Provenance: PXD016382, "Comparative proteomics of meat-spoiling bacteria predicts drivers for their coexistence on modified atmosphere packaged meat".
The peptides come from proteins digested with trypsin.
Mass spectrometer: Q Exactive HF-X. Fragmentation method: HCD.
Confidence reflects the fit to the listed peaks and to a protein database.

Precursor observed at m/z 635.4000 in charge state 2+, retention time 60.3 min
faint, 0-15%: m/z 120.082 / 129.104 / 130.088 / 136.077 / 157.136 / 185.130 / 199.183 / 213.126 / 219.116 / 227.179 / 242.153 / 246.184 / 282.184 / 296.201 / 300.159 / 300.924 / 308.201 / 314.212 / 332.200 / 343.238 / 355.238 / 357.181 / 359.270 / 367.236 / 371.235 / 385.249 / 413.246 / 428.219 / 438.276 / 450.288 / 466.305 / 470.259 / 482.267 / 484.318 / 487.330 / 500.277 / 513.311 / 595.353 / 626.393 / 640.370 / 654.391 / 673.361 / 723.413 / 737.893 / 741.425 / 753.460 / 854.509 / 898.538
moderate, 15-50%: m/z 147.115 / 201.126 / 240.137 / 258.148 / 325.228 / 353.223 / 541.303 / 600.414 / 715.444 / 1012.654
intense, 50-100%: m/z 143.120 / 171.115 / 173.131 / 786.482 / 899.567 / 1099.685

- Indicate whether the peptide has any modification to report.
  No, none.

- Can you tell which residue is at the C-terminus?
  Residue: lysine (K).

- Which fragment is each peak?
  147.115 [y1], 246.184 [y2], 359.270 [y3], 487.330 [y4], 600.414 [y5], 715.444 [y6], 786.482 [y7], 899.567 [y8], 450.288 [y8^2], 1012.654 [y9], 1099.685 [y10], 171.115 [b2], 258.148 [b3], 371.235 [b4], 484.318 [b5], 129.104 [y1-18], 130.088 [y1-17], 240.137 [b3-18], 353.223 [b4-18], 466.305 [b5-18], 143.120 [a2], 343.238 [a4], 626.393 [parent-18^2], 157.136 [internal LA-28], 173.131 [internal SI-28], 185.130 [internal LA], 199.183 [internal IL-28], 201.126 [internal SI], 227.179 [internal IL], 242.153 [internal LQ], 296.201 [internal SIL-18], 300.159 [internal LAD], 314.212 [internal SIL], 355.238 [internal LQI], 357.181 [internal DLQ], 385.249 [internal SILA], 413.246 [internal ILAD], 428.219 [internal ADLQ]

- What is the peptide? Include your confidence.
    AVSILADLQIVK	0.99